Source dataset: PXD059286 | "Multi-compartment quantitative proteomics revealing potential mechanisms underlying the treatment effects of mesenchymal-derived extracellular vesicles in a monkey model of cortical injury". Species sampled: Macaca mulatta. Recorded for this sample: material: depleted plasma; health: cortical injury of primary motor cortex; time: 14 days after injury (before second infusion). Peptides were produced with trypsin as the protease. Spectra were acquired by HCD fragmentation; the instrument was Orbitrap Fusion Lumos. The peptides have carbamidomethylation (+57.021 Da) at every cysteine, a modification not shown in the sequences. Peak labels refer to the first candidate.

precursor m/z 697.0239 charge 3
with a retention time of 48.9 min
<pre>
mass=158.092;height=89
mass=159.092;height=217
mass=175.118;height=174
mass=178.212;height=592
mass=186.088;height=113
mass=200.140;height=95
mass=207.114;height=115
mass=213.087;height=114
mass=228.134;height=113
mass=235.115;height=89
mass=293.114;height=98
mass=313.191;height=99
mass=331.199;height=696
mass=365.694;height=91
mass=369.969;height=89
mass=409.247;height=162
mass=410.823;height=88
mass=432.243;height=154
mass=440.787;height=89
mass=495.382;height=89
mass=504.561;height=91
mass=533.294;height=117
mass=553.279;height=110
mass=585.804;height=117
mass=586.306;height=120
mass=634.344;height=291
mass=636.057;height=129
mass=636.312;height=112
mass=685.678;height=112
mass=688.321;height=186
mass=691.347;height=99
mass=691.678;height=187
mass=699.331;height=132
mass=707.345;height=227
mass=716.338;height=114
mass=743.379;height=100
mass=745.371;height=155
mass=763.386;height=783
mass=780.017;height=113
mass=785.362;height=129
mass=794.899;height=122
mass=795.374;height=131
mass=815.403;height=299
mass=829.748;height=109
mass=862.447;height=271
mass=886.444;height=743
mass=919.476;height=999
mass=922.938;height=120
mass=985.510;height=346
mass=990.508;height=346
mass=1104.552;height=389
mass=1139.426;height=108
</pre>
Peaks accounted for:
- 331.199: y3 +PSK
- 432.243: y4 +T
- 533.294: y5 +T
- 634.344: y6 +T
- 763.386: y7 +E
- 862.447: y8 +V
- 919.476: y9 +G
- 990.508: y10 +A
- 1104.552: y11 +N
- 815.403: b8
- 886.444: b9 +A
- 985.510: b10 +V
- 585.804: b12^2+ +NA
- 313.191: y3-H2O
- 745.371: y7-H2O
- 691.347: precursor-NH3^3+
- 158.092: int(NA-CO)
- 186.088: int(NA)
- 200.140: int(KA)
- 228.134: int(AGV)
- 159.092: immonium W
- 586.306: b12^2+ isotope
- 691.678: precursor-NH3^3+ isotope
Sequences that fit:
  VAWKADGSAVNAGVETTTPSK 99%
Formula: C90H145N25O32 | Monoisotopic mass: 2088.0487 Da | Precursor mass error: +0.5 ppm | Explained intensity: 63% | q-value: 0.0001 | Residues the ladder does not order: V1-S8, P19-K21